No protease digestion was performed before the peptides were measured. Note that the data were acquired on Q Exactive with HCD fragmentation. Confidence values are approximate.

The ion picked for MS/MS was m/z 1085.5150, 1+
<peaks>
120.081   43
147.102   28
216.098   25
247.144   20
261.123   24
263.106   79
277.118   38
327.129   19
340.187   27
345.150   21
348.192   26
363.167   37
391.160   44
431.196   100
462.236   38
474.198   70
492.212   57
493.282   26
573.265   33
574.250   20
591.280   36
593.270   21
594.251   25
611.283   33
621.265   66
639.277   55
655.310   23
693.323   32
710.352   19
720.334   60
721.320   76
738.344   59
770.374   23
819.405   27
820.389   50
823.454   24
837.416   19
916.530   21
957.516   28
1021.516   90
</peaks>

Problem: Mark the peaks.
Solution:
277.118 → b2 +FE
391.160 → b3 +N
492.212 → b4 +T
639.277 → b5 +F
738.344 → b6 +V
837.416 → b7 +V
474.198 → b4-H2O
621.265 → b5-H2O
720.334 → b6-H2O
721.320 → b6-NH3
819.405 → b7-H2O
820.389 → b7-NH3
363.167 → a3
611.283 → a5
710.352 → a6
216.098 → internal NT
247.144 → internal FV
348.192 → internal TFV
462.236 → internal NTFV
120.081 → imm. F

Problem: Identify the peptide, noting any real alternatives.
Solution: FENTFVVET
Confidence in the match: high

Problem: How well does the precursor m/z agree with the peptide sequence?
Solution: Error 0.0 ppm vs. calculated m/z 1085.5150.

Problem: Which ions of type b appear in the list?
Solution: b2, b3, b4, b5, b6 and b7.